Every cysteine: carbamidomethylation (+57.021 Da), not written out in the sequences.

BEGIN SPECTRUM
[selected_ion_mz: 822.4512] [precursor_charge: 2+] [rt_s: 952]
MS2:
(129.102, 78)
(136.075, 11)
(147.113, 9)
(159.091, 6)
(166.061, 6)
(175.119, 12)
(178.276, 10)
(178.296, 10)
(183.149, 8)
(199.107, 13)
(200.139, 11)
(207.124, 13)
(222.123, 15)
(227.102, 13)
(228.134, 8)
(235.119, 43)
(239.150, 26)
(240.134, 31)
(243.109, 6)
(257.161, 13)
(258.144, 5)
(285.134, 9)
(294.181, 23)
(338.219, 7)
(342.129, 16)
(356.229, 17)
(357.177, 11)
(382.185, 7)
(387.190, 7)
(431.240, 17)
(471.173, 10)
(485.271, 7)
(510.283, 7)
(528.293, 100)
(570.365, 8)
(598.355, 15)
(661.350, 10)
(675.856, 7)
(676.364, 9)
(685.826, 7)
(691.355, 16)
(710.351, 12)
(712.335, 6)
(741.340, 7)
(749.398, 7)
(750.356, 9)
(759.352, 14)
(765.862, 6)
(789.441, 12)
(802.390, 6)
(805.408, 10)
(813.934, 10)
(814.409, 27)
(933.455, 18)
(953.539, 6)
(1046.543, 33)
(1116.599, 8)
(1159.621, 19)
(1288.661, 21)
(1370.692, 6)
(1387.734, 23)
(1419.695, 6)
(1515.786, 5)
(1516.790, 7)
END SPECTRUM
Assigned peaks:
- y1 +K, 147.113
- y2 +F, 294.181
- y3 +H, 431.240
- y4 +P, 528.293
- y5 +Y, 691.355
- y7 +NQ, 933.455
- y8 +L, 1046.543
- y9 +I, 1159.621
- y10 +E, 1288.661
- y11 +V, 1387.734
- y12 +Q, 1515.786
- b2 +KQ, 257.161
- b3 +V, 356.229
- b4 +E, 485.271
- b5 +I, 598.355
- b8 +LNQ, 953.539
- b9 +Y, 1116.599
- b11 2+ +PH, 675.856
- b12 2+ +F, 749.398
- y1-H2O, 129.102
- y4-H2O, 510.283
- y6-NH3, 802.390
- y11-NH3, 1370.692
- b2-H2O, 239.150
- b2-NH3, 240.134
- b3-H2O, 338.219
- p-NH3 2+, 813.934
- int. QV-CO, 200.139
- int. PH-CO, 207.124
- int. QV, 228.134
- int. PH, 235.119
- int. NQ, 243.109
- int. HF, 285.134
- int. QVE, 357.177
- int. PHF, 382.185
- Imm-Y, 136.075
- b11 2+ 13C, 676.364
- y12 13C, 1516.790
Proposed peptides:
1. KQVEILNQYPHFK - 0.99
Modified residues: none
Precursor error: +2.9 ppm
Explained intensity: 72%
Protein: Epoxide hydrolase 1 (Ephx1, Q9D379)
Protein positions: 105-117
Observed mass: 1642.888 Da
Order taken from the database: N7-Q8

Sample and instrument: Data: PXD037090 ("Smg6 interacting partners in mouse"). The sample comes from Mus musculus. Sample details: material: chromatoid body from testis; genotype: Smg6 germ-cell conditional knockout (Ngn3-Cre); extract: DDX4 immunoprecipitation (chromatoid body isolation). Protein digestion was performed with trypsin. Fragmentation by HCD; spectra measured on LTQ Orbitrap Elite.